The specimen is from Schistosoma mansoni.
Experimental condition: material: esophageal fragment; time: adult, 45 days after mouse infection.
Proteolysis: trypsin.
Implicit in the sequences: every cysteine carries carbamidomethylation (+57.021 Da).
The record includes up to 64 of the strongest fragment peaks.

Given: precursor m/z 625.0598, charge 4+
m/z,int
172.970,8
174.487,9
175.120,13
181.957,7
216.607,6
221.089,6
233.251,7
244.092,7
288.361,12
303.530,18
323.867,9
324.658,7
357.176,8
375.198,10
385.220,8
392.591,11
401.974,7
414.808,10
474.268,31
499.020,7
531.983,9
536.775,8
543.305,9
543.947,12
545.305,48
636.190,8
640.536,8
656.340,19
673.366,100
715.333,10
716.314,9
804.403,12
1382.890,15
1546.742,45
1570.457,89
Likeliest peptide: IRDERYDELIENFMQAVAER
Probability correct: 90%
Formula: C107H169N31O36S
Monoisotopic mass: 2496.2067 Da
Precursor mass error: +1.3 ppm
Intensity explained: 50%
Annotated peaks: y1+ (175.120); int EN (244.092); int IEN (357.176); y3+ (375.198); b3+ (385.220); y4+ (474.268); y5+ (545.305); y6-NH3+ (656.340); y6+ (673.366); y7+ (804.403); b12+ (1546.742)